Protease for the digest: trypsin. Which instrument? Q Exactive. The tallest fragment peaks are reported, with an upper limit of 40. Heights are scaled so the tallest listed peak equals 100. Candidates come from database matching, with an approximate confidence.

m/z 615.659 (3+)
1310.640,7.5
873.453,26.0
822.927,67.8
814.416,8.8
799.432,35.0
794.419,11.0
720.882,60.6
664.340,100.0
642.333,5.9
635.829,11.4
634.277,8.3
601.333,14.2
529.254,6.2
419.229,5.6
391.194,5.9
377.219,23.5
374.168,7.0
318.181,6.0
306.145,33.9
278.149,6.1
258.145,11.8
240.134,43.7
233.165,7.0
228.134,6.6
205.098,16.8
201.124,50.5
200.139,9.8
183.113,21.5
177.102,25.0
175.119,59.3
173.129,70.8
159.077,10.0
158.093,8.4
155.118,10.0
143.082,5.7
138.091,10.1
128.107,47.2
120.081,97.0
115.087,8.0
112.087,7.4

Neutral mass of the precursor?
A neutral mass of 1843.955 Da follows from (m/z − 1.00728) × 3.

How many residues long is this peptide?
The peptide has 18 residues.

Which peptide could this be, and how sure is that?
VTGFLGGSGNRPTPISER
Estimated probability: 0.99

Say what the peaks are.
mz,ion
112.087,Imm-R-NH3
120.081,Imm-F
158.093,y1-NH3
159.077,internal TG
173.129,a2
175.119,y1
177.102,internal GF-CO
183.113,b2-H2O
201.124,b2
205.098,internal GF
228.134,internal LGG
240.134,b3-H2O
258.145,b3
306.145,internal TGF
318.181,internal GFL
374.168,y3-NH3
391.194,y3
419.229,internal TGFL
601.333,y5
635.829,y12 2+
664.340,y13 2+
720.882,y14 2+
794.419,y15 2+
799.432,y7
814.416,y16-NH3 2+
822.927,y16 2+
873.453,y17 2+
1310.640,y13-NH3

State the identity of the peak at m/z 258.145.
The peak at m/z 258.145 is b3: the first 3 residues (VTG), charge 1+.

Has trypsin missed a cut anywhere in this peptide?
Zero.